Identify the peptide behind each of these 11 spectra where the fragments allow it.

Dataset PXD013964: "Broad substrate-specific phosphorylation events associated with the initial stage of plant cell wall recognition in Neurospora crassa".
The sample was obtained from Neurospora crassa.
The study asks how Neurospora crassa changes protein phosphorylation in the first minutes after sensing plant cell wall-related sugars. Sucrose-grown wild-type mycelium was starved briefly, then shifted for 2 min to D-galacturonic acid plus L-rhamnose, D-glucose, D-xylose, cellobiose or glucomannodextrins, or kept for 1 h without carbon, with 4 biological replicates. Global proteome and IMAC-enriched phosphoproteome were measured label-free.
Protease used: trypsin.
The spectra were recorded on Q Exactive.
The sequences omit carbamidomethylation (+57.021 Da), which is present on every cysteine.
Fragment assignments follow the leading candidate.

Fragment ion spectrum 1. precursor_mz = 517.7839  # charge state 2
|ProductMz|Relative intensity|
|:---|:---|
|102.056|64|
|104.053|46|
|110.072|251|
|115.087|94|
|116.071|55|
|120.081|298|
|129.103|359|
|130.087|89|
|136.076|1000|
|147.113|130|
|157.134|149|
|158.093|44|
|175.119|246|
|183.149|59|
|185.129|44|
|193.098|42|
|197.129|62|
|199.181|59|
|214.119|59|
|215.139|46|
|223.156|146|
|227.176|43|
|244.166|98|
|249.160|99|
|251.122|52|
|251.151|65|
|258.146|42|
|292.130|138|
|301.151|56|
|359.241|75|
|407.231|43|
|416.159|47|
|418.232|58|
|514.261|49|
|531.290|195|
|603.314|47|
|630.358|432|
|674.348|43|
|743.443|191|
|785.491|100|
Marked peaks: {"y(1) +R": 175.12, "y(4) +NVE[+14.0157]": 531.29, "y(5) +V": 630.36, "y(6) +I": 743.44, "b(3) +AGY": 292.13, "y(1)-NH3": 158.09, "y(2)-NH3": 301.15, "y(4)-NH3": 514.26, "int(VN)": 214.12, "imm Y": 136.08}
Match: AGYIVNVE[+14.0157]R
Reliability: strong
Could also be: none
Measured neutral mass: 1033.553 Da | Order taken from the database: A1-Y3, N6-E8

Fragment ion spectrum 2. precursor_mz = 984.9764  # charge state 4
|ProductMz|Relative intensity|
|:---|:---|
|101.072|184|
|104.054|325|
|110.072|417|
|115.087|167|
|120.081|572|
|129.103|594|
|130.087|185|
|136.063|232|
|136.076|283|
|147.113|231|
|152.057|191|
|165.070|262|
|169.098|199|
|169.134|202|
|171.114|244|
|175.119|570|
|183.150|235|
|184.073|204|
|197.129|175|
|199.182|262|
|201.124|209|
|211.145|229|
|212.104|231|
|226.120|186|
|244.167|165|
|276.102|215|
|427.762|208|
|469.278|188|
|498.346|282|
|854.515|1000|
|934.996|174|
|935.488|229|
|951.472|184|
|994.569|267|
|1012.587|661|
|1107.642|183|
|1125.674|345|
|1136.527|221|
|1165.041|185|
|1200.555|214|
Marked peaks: {"y(1) +R": 175.12, "y(4) +PIL": 498.35, "y(8)": 854.52, "y(8)²⁺": 427.76, "y(10) +GT": 1012.59, "y(11) +I": 1125.67, "b(2) +M[+15.9949]Q": 276.10, "b(23)²⁺": 1165.04, "y(9)-H2O²⁺": 469.28, "y(10)-H2O": 994.57, "y(11)-H2O": 1107.64, "b(2)-CH4SO": 212.10, "int(PA)": 169.10, "int(IG)": 171.11, "int(PI-CO)": 183.15, "int(SL)": 201.12, "int(PI)": 211.15, "int(QP)": 226.12, "imm Q": 101.07, "imm M": 104.05, "imm H": 110.07, "imm F": 120.08}
Match: M[+15.9949]QPASRSPAMSSLTPAHSPGSFSNS[+79.9663]TVIGTPTSAPILR as its M+2 isotope
Reliability: very weak
Could also be: MQPASRSPAM[+15.9949]SSLTPAHS[+79.9663]PGSFSNSTVIGTPTSAPILR as its M+2 isotope (very weak); MQPASRS[+79.9663]PAM[+15.9949]SSLTPAHSPGSFSNSTVIGTPTSAPILR as its M+2 isotope (very weak); MQPASRSPAM[+15.9949]SSLT[+79.9663]PAHSPGSFSNSTVIGTPTSAPILR as its M+2 isotope (very weak)
Measured neutral mass: 3935.876 Da (M+2 peak)

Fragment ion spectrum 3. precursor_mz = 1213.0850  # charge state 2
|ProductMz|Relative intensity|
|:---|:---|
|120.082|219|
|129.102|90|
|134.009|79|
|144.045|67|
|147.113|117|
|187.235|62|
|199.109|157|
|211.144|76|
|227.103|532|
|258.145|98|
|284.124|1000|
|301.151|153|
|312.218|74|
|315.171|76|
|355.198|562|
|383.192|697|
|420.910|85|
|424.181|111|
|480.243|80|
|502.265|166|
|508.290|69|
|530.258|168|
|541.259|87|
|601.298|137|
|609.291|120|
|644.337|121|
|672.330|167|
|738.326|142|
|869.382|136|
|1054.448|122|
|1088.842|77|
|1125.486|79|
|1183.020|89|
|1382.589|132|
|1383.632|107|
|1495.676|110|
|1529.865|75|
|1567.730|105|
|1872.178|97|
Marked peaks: {"y(1) +K": 147.11, "y(4) +DFA": 480.24, "y(5) +E": 609.29, "y(6) +E": 738.33, "y(7) +M": 869.38, "y(9) +NA": 1054.45, "y(10) +A": 1125.49, "b(3) +SAV": 258.15, "b(4) +P": 355.20, "b(6) +EG": 541.26, "y(1)-H2O": 129.10, "int(PEG)": 284.12, "int(VPEG)": 383.19, "int(PEGVF)": 530.26, "int(PEGVFA)": 601.30, "imm F": 120.08}
Match: SAVPEGVFAAISGLANAMEEDFAK as its M+1 isotope
Reliability: strong
Could also be: SAVPEGVFAAISGLAN[+0.9840]AMEEDFAK (very weak)
Measured neutral mass: 2424.155 Da (M+1 peak) | Order taken from the database: S1-V3, E5-G6, V7-L14, N16-A17, D21-A23

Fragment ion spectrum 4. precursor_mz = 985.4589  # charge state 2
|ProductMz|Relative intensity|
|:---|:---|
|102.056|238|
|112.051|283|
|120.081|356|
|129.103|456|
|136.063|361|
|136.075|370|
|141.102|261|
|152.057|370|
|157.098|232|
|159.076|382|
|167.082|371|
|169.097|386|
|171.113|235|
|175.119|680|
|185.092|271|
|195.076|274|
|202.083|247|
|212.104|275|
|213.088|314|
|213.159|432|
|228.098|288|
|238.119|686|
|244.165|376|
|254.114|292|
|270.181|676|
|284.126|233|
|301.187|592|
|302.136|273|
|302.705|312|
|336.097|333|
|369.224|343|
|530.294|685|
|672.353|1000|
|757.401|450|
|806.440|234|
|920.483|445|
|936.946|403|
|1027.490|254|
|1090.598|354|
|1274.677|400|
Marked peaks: {"y(2) +PK": 244.17, "y(3) +G": 301.19, "y(5) +TQ": 530.29, "y(7) +YI": 806.44, "y(8) +N": 920.48, "y(10) +GL": 1090.60, "y(12) +PS": 1274.68, "b(2) +GT": 159.08, "y(1)-H2O": 129.10, "y(13)-H3PO4²⁺": 672.35, "b(3)-H2O": 228.10, "int(PAS[+79.9663])": 336.10, "imm Y": 136.08}
Match: GTSNPAS[+79.9663]PSGLNYITQGPK as its M+1 isotope
Reliability: strong
Could also be: GTS[+79.9663]NPASPSGLNYITQGPK as its M+1 isotope (very weak)
Measured neutral mass: 1968.903 Da (M+1 peak) | Order taken from the database: G1-T2, S3-S7, P8-S9, G10-L11, Y13-I14, T15-Q16, P18-K19

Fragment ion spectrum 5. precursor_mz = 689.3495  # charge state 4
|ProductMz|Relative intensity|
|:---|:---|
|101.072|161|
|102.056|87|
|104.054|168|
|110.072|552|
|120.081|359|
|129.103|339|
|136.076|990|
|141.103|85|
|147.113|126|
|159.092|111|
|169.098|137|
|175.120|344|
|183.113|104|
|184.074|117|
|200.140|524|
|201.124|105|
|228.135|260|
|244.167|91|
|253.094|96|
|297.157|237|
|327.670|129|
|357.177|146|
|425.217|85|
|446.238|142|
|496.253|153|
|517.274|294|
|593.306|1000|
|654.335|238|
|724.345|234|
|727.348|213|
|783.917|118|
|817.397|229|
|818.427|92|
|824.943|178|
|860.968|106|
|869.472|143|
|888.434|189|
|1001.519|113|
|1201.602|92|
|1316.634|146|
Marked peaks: {"y(1) +R": 175.12, "y(3) +YS": 425.22, "y(4) +A": 496.25, "y(5) +P": 593.31, "y(5)²⁺": 297.16, "y(6) +M": 724.35, "b(14)²⁺": 783.92, "b(16)-H2O²⁺": 860.97, "int(PA-CO)": 141.10, "int(PA)": 169.10, "int(N[+0.9840]H)": 253.09, "imm Q": 101.07, "imm E": 102.06, "imm M": 104.05, "imm H": 110.07, "imm F": 120.08, "imm Y": 136.08}
Match: KLQAFEQLLN[+0.9840]HTAATAYQMPAYSR as its M+1 isotope
Reliability: very weak
Could also be: KLQAFEQLLNHTAATAYQMPAYSR as its M+2 isotope (very weak); KLQAFEQLLNHTAATAYQ[+0.9840]MPAYSR as its M+1 isotope (very weak); KLQAFEQ[+0.9840]LLNHTAATAYQMPAYSR as its M+1 isotope (very weak)
Measured neutral mass: 2753.369 Da (M+1 peak)

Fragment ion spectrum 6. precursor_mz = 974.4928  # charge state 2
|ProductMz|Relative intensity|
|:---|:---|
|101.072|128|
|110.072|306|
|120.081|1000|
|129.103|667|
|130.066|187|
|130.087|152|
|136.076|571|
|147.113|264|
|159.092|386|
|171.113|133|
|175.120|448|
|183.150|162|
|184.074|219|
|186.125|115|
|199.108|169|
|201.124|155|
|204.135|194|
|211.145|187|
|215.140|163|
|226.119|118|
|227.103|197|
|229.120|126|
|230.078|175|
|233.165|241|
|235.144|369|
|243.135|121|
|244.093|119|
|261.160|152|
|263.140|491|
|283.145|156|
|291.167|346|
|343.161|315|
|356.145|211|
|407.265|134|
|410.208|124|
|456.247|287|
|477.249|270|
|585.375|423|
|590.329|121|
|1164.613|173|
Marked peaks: {"y(1) +K": 147.11, "y(2) +G": 204.14, "y(3) +S": 291.17, "y(4) +W": 477.25, "y(5) +I": 590.33, "b(2) +VY": 263.14, "b(3) +F": 410.21, "y(1)-H2O": 129.10, "y(1)-NH3": 130.09, "y(2)-H2O": 186.13, "a(2)": 235.14, "int(DI-CO)": 201.12, "int(EL-CO)": 215.14, "int(DI)": 229.12, "int(EL)": 243.14, "imm F": 120.08, "imm Y": 136.08, "imm W": 159.09}
Match: VYFFEKDELADIWSGK as its M+1 isotope
Reliability: strong
Could also be: none
Measured neutral mass: 1946.971 Da (M+1 peak) | Order taken from the database: V1-Y2, F4-D11

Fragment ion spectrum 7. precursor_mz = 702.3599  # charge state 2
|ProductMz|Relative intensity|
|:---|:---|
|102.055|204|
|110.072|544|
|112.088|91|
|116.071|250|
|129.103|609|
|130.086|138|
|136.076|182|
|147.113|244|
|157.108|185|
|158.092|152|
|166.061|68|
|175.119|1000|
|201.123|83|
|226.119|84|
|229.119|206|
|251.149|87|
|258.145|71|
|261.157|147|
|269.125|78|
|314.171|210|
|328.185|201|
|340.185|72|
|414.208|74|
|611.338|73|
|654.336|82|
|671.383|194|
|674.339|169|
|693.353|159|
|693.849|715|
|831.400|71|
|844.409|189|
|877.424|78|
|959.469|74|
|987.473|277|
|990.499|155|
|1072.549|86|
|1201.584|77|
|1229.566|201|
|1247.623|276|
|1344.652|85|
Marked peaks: {"y(1) +R": 175.12, "y(7)": 877.42, "y(8) +L": 990.50, "y(11) +AGE": 1247.62, "b(4)": 414.21, "b(8)": 844.41, "b(9) +E[+14.0157]": 987.47, "y(1)-H2O": 157.11, "y(1)-NH3": 158.09, "parent-H2O²⁺": 693.35, "parent-NH3²⁺": 693.85, "imm E": 102.06, "imm R-NH3": 112.09}
Match: RAGELTSEE[+14.0157]LER
Reliability: moderate
Could also be: RAGELTSE[+14.0157]ELER (very weak)
Measured neutral mass: 1402.705 Da

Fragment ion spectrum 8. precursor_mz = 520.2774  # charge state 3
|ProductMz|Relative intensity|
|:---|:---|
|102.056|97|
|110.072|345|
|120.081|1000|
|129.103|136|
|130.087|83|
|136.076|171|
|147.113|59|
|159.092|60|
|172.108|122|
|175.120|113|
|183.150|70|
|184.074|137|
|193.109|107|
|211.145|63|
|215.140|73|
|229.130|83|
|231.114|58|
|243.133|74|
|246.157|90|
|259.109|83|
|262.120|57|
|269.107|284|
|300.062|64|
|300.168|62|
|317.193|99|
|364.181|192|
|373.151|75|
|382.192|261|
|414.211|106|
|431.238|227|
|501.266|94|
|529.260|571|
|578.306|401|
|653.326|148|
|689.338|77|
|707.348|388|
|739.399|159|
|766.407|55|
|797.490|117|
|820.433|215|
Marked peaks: {"y(2) +GR[+14.0157]": 246.16, "y(3) +A": 317.19, "y(4) +N": 431.24, "y(5) +F": 578.31, "y(6) +E": 707.35, "y(7) +L": 820.43, "b(2) +HM": 269.11, "b(3) +I": 382.19, "b(4) +F": 529.26, "b(6) +PL": 739.40, "y(1)-NH3": 172.11, "y(2)-NH3": 229.13, "y(3)-NH3": 300.17, "y(4)-NH3": 414.21, "y(6)-H2O": 689.34, "b(3)-H2O": 364.18, "a(4)": 501.27, "int(PL-CO)": 183.15, "int(PL)": 211.15, "int(LE-CO)": 215.14, "int(LE)": 243.13, "int(FN)": 262.12, "imm E": 102.06, "imm H": 110.07, "imm F": 120.08}
Match: HMIFPLLEFNAGR[+14.0157]
Reliability: moderate
Could also be: none
Measured neutral mass: 1557.810 Da

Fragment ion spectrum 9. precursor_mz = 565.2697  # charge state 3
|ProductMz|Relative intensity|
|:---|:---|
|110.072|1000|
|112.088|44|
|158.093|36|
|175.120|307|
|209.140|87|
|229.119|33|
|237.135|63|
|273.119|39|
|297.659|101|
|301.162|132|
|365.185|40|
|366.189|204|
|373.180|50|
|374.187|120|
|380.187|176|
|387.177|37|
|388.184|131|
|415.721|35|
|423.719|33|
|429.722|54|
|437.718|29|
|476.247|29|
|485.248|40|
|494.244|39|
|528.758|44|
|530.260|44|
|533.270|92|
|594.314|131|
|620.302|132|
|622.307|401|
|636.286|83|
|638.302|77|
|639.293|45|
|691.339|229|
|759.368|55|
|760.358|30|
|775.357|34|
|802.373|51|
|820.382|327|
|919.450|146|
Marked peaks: {"y(1) +R": 175.12, "y(4) +SVD": 476.25, "y(5) +G": 533.27, "y(6) +S": 620.30, "y(7) +A": 691.34, "y(8) +E": 820.38, "y(9) +V": 919.45, "y(10)²⁺ +H": 528.76, "b(3) +GSR": 301.16, "b(5) +PS": 485.25, "b(6) +H[+15.9949]": 638.30, "b(7) +H": 775.36, "b(7)²⁺": 388.18, "b(8)²⁺ +V": 437.72, "y(1)-NH3": 158.09, "y(2)-NH3": 273.12, "y(8)-H2O": 802.37, "int(HV-CO)": 209.14, "int(VE)": 229.12, "int(HV)": 237.14, "imm H": 110.07, "imm R-NH3": 112.09}
Match: GSRPSH[+15.9949]HVEASGSVDR
Reliability: moderate
Could also be: none
Measured neutral mass: 1692.787 Da

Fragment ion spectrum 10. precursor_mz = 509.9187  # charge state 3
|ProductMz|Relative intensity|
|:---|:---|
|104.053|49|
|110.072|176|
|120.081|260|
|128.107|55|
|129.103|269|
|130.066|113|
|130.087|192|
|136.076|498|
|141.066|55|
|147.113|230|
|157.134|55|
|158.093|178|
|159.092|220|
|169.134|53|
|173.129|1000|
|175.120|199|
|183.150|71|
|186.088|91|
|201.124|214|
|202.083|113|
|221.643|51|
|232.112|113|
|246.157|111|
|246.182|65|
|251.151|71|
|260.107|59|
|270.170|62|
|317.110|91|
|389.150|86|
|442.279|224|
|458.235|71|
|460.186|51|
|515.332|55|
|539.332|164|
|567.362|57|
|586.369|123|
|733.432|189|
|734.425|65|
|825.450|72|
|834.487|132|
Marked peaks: {"y(1) +R": 175.12, "y(2) +A": 246.16, "b(2)²⁺ +KK": 129.10, "b(4) +AN": 442.28, "b(4)²⁺": 221.64, "b(5) +P": 539.33, "b(5)²⁺": 270.17, "y(1)-NH3": 158.09, "imm Y": 136.08}
Match: KKANPAQSY[+79.9663]AAAAR as its M+1 isotope
Reliability: weak
Could also be: KKANPAQS[+79.9663]YAAAAR as its M+1 isotope (very weak)
Measured neutral mass: 1526.734 Da (M+1 peak)

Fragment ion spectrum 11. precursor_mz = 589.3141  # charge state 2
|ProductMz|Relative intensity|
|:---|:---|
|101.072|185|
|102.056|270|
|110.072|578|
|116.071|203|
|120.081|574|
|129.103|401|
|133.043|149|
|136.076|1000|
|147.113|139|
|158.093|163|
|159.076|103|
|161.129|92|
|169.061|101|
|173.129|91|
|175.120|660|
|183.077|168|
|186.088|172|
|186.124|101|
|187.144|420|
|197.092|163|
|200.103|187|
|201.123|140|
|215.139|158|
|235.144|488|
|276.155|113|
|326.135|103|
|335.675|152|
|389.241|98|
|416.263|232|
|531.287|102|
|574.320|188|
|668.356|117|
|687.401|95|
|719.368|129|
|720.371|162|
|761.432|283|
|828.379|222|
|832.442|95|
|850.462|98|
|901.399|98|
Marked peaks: -
Match: none found
Measured neutral mass: 1176.614 Da